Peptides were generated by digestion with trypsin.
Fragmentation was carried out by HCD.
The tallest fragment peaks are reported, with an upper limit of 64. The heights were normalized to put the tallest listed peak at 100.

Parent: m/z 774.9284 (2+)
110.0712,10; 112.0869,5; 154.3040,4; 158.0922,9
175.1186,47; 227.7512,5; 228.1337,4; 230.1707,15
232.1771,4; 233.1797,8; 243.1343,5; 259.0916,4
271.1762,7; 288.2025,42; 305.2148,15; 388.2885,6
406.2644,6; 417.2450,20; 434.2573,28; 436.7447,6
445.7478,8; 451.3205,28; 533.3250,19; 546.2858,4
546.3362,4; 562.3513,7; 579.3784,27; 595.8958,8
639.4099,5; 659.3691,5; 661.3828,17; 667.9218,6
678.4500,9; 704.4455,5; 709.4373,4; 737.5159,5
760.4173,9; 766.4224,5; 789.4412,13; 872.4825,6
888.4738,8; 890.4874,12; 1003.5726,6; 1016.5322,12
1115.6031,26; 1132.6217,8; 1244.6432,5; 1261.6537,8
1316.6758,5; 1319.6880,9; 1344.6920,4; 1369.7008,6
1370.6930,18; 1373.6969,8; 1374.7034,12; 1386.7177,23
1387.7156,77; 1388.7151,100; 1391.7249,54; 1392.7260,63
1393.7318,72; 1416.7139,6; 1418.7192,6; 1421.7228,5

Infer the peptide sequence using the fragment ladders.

Taking the precursor at m/z 774.9284 with its charge of 2+, we get a neutral mass of 1547.842 Da.

y ions in order from the C-terminus, measured from water plus a proton (19.018):
y1 175.1186: +156.1008 = R
y2 288.2025: +113.0839 = L/I
y3 417.2450: +129.0425 = E
y4 546.2858: +129.0408 = E
y5 659.3691: +113.0833 = L/I
y6 760.4173: +101.0482 = T
y7 888.4738: +128.0565 = Q
y8 1016.5322: +128.0584 = Q
y9 1115.6031: +99.0709 = V
From the final y ion to the full peptide (MH+): 433.25 = E with the terminal +304.21

b series, reading in from the N-terminus, initial value a proton (1.007):
b1 434.2573: +433.2500 = E with the terminal +304.21
b2 533.3250: +99.0677 = V
b3 661.3828: +128.0578 = Q
b4 789.4412: +128.0584 = Q
b5 890.4874: +101.0462 = T
b6 1003.5726: +113.0852 = L/I
b7 1132.6217: +129.0491 = E
b8 1261.6537: +129.0320 = E
The last b ion falls 269.19 short of MH+ minus water, which corresponds to maybe L/I + R; order not shown

Match: (tmtpro)-EVQQTLEELR, calculated mass 1547.848 Da. The steps do not tell L from I, so the letters chosen there are not shown by the ladders.

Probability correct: 0.99
Labelled peaks: 112.0869 R-NH3 immonium | 158.0922 y1-NH3 | 175.1186 y1 | 271.1762 y2-NH3 | 288.2025 y2 | 305.2148 whole tag | 406.2644 a1 | 417.2450 y3 | 434.2573 b1 | 533.3250 b2 | 546.2858 y4 | 659.3691 y5 | 661.3828 b3 | 760.4173 y6 | 766.4224 prec-NH3 2+ | 789.4412 b4 | 872.4825 b5-H2O | 888.4738 y7 | 890.4874 b5 | 1003.5726 b6 | 1016.5322 y8 | 1115.6031 y9 | 1132.6217 b7 | 1261.6537 b8